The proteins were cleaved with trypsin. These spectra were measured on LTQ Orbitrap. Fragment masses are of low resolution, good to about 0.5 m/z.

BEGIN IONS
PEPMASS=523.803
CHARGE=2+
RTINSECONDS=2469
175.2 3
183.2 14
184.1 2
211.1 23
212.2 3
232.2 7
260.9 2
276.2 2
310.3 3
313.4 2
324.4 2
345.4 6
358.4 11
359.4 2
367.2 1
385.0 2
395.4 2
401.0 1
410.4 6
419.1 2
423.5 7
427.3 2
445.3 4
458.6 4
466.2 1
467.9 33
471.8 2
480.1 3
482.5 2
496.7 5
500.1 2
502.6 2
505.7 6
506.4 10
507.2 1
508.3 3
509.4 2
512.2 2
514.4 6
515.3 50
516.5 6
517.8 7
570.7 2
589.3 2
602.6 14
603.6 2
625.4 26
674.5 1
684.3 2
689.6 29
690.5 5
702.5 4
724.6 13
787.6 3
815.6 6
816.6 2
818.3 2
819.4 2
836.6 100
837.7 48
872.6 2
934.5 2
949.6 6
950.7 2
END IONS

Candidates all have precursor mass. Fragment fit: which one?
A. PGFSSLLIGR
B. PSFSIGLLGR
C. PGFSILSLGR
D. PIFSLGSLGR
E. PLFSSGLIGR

E fits best.

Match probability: 99%
Ions assigned: {"175.2": "y1", "232.2": "y2", "345.4": "y3", "458.6": "y4", "602.6": "y6", "689.6": "y7", "836.6": "y8", "949.6": "y9", "211.1": "b2", "358.4": "b3", "445.3": "b4", "589.3": "b6", "702.5": "b7", "815.6": "b8", "514.4": "b5-H2O", "183.2": "a2", "787.6": "a8", "359.4": "b3 13C", "603.6": "y6 13C", "690.5": "y7 13C", "816.6": "b8 13C", "837.7": "y8 13C", "950.7": "y9 13C"}